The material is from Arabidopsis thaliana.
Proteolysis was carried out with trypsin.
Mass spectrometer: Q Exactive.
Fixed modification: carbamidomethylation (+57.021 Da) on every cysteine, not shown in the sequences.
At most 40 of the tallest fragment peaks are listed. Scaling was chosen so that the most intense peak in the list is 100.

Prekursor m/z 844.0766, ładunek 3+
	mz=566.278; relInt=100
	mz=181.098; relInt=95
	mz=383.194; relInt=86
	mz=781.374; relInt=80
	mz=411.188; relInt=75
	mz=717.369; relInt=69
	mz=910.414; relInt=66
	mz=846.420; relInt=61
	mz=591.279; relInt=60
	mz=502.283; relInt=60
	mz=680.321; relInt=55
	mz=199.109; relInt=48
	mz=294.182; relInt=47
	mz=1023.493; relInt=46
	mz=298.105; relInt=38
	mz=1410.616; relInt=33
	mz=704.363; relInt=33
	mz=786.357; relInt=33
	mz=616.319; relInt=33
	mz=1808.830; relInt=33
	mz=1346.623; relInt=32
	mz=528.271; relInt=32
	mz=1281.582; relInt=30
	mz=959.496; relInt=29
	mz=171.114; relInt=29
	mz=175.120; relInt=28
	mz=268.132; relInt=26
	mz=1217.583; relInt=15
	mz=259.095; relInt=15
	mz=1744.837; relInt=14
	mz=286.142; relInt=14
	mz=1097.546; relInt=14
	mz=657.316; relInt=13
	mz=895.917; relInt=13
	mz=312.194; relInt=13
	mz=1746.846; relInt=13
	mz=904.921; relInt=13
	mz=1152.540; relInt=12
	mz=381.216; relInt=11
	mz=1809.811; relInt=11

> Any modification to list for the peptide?
Yes - cyclisation to pyroglutamate on the N-terminus and oxidation on M21.

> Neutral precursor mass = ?
Mass (neutral) 2529.208 Da, computed as (m/z − 1.00728) × 3.

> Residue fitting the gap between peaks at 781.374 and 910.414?
Observed 129.040, residue mass 129.043, matched to glutamate (E).

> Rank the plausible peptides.
(-17.03)-QADLPTIPSTLEEELETNPFM(+15.99)R - 99%

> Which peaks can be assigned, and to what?
ion	m/z
int. PT-CO	171.11
y1	175.12
int. PT-H2O	181.10
int. PT	199.11
int. EE	259.10
int. PST-H2O	268.13
int. PST	286.14
int. LPT-H2O	294.18
b3	298.11
int. LPT	312.19
a4	383.19
b4	411.19
y4-CH4SO	502.28
int. PSTLE	528.27
y4	566.28
b6-H2O	591.28
y5-CH4SO	616.32
int. PSTLEE	657.32
y5	680.32
b7-H2O	704.36
y6-CH4SO	717.37
y6	781.37
y15-H2O^2	895.92
y15^2	904.92
y7	910.41
y8-CH4SO	959.50
y8	1023.49
y9	1152.54
y10-CH4SO	1217.58
y10	1281.58
y11-CH4SO	1346.62
y11	1410.62
y15-CH4SO	1744.84
y15	1808.83

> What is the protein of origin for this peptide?
Hydroxyacylglutathione hydrolase cytoplasmic (GLX2-2, O24496), residues 206 to 227; the same sequence is also encoded elsewhere (other genes: 2).